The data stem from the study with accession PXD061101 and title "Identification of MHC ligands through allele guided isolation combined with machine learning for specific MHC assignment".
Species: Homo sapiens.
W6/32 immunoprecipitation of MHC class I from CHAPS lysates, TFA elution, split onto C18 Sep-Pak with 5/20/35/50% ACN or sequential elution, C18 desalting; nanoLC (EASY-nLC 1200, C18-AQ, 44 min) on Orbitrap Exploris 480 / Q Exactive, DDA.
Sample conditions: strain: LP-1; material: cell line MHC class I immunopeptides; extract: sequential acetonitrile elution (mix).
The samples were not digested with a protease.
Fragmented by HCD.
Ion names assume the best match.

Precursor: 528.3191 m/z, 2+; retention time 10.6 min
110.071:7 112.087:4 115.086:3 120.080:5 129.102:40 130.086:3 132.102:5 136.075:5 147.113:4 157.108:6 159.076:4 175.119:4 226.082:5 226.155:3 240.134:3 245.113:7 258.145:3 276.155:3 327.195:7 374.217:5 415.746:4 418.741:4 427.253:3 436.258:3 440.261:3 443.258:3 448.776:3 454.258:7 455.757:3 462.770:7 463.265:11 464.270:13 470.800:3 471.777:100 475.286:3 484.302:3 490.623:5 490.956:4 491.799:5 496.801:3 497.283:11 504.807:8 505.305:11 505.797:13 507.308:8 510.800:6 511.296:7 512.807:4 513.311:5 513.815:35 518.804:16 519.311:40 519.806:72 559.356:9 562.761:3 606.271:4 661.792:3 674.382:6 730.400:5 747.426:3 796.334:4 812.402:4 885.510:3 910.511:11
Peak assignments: y1 (132.102), y5 (559.356), y6 (674.382), y7^2+ (415.746), y8^2+ (464.270), b2 (226.155), b4 (497.283), b5^2+ (327.195), b7^2+ (427.253), b8^2+ (462.770), y8-17 (910.511), y8-17^2+ (455.757), b7-17^2+ (418.741), b8-17^2+ (454.258), p-18^2+ (519.311), p-17^2+ (519.806), imm R-17 (112.087)
Possible peptides:
#1 KPRDRISAI, 99%
Formula: C45H82N16O13 | Bonds covered: 7 of 8 | Protein: Glycerophosphodiester phosphodiesterase 1 (GDE1, Q9NZC3) | Protein positions: 60-68 | Order taken from the database: I6-S7